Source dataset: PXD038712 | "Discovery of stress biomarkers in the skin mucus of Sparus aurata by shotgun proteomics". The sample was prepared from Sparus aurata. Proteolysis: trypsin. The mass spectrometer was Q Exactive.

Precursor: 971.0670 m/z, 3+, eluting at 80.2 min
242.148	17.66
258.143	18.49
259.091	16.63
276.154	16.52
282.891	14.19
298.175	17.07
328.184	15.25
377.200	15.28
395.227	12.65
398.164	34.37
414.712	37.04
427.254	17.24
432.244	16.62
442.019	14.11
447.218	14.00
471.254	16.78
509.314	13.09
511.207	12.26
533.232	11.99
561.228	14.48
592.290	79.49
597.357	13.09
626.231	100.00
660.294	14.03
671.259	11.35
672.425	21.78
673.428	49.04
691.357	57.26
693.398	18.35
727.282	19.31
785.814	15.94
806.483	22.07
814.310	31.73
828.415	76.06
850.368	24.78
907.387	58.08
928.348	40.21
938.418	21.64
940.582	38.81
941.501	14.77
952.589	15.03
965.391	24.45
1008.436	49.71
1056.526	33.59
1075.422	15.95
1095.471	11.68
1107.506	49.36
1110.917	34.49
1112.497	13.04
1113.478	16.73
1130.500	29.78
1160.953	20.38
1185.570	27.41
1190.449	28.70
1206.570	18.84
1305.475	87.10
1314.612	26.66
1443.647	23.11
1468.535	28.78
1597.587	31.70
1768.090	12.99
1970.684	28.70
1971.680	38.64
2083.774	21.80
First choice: C(+39.99)RGPGDTSNFDDYEEEDIHVSQTEK
Match confidence: fair
Measured neutral mass: 2910.179 Da
Peaks accounted for: 626.231 -> b6, 1305.475 -> b12, 592.290 -> y5, 828.415 -> y7, 691.357 -> y6, 928.348 -> b9, 1971.680 -> b17 iso1, 414.712 -> y7 2+, 1110.917 -> b19 2+, 1056.526 -> y9, 814.310 -> b8, 1597.587 -> b14, 1468.535 -> b13, 1190.449 -> b11, 1970.684 -> b17, 1185.570 -> y10, 1314.612 -> y11, 965.391 -> precursor-NH3 3+, 1443.647 -> y12, 2083.774 -> b18, 727.282 -> b7, 258.143 -> y2-H2O, 471.254 -> y8 2+, 259.091 -> internal EE, 276.154 -> y2, 1075.422 -> b10, 377.200 -> y3, 941.501 -> y8, 511.207 -> b5